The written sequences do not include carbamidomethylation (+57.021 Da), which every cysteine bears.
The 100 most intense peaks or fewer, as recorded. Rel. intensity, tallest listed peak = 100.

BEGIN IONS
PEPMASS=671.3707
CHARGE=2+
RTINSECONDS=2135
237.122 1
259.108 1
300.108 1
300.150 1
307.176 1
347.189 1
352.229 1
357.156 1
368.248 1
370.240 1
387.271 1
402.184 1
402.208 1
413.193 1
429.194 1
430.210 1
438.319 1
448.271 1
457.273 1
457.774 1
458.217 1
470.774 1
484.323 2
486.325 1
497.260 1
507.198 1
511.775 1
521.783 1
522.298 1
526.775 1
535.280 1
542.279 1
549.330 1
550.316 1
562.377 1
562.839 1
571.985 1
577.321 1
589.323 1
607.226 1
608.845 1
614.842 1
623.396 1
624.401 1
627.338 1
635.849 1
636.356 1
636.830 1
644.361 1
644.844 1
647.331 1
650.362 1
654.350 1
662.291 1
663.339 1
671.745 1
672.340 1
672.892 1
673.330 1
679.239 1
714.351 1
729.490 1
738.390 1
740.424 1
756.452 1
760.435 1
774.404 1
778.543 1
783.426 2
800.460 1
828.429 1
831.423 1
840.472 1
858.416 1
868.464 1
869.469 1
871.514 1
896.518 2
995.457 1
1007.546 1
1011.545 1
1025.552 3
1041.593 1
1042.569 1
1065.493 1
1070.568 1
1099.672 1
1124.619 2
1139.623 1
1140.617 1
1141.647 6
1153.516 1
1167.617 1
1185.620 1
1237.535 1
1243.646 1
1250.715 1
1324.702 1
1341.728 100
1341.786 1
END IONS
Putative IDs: {"AEVELCRPLVR": "probable, 90%"}
Modified residues: only the fixed ones; Calculated mass: 1340.7235 Da; Precursor error: +2.5 ppm; Share of listed intensity explained: 87%; Backbone bonds with an ion: 8 of 10; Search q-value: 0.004; Protein: Alpha-2-macroglobulin-like (LOC115163232, A0A674CID2); Residues: 261-271; Residues whose order the peaks leave open: C6-R7, L9-V10
Marked peaks: 1341.728 (prec); 1141.647 (y9); 1025.552 (y8-NH3); 484.323 (y4); 896.518 (y7-NH3); 1124.619 (y9-NH3); 783.426 (y6-NH3); 1167.617 (b10); 858.416 (b7); 1139.623 (a10); 457.273 (y7²⁺); 457.774 (y7²⁺ isotope); 1140.617 (a10 isotope); 300.150 (b3); 635.849 (y10²⁺); 636.356 (y10²⁺ isotope); 623.396 (y5-NH3); 542.279 (b5); 429.194 (b4); 627.338 (y10-NH3²⁺); 800.460 (y6); 1042.569 (y8); 370.240 (y3-NH3); 387.271 (y3)

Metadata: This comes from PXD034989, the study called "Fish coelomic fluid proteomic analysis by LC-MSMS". Digestion of the proteins employed trypsin. Acquisition was done on timsTOF Pro.